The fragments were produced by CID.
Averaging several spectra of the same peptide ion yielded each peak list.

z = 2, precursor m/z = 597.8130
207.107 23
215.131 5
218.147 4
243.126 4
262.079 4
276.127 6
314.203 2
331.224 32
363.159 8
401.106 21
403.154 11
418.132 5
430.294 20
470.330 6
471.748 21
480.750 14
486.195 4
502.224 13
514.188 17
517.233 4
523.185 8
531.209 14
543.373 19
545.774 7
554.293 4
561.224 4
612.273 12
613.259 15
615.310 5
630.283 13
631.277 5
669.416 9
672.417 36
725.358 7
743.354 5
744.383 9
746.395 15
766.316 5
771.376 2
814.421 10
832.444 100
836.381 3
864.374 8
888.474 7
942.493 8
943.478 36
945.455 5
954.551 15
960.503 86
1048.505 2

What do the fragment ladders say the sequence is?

Converting the precursor at m/z 597.8130 (2+) to neutral mass gives 1193.611 Da.

y series | from C-terminus | start H2O + H+ (19.018):
y2 218.147: +199.129 = possibly A + K (order not shown)
y3 331.224: +113.077 = L/I
y4 430.294: +99.070 = V
y5 543.373: +113.079 = L/I
y6 672.417: +129.044 = E
y ion 832.444: +160.027 = possibly C + G (order not shown)
y ion 960.503: +128.059 = Q
Difference between MH+ and the last y ion: 234.12 = possibly A + Y, or F + S, or H + P (order not shown)

Starting from a proton (1.007), the b series reads from the N-terminus:
b ion 363.159: +362.152 = an unassigned stretch
b ion 523.185: +160.026 = possibly C + G (order not shown)
b ion 864.374: +341.189 = an unassigned stretch
b ion 1048.505: +184.131 = possibly A + L/I (order not shown)
The last b ion falls 128.10 short of MH+ minus water, which corresponds to K

Given the precursor mass, the b ion at 1048.505 and the y ion at 218.147 break bonds that are 71.03 apart: A

That gives [234.12 Da]Q[160.026 Da]ELVLAK; these steps do not settle the rest. L stands for leucine or isoleucine, which have the same mass.

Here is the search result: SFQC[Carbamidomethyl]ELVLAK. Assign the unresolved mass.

SF weighs 234.100, for the gap of 234.12.
C[Carbamidomethyl] weighs 160.031, for the gap of 160.026.
Total: 1193.611 Da calculated, 1193.611 Da from the precursor.

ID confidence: 99%
Ions assigned: 207.107 a2, 215.131 internal-EL-CO, 218.147 y2, 243.126 internal-EL, 276.127 internal-FQ, 314.203 y3-NH3, 331.224 y3, 363.159 b3, 403.154 internal-C[Carbamidomethyl]EL, 418.132 internal-QC[Carbamidomethyl]E, 430.294 y4, 471.748 y8-H2O^2+, 480.750 y8^2+, 502.224 internal-C[Carbamidomethyl]ELV, 523.185 b4, 531.209 internal-QC[Carbamidomethyl]EL, 543.373 y5, 545.774 y9-NH3^2+, 554.293 y9^2+, 672.417 y6, 814.421 y7-H2O, 832.444 y7, 836.381 a7, 864.374 b7, 942.493 y8-H2O, 943.478 y8-NH3, 960.503 y8, 1048.505 b9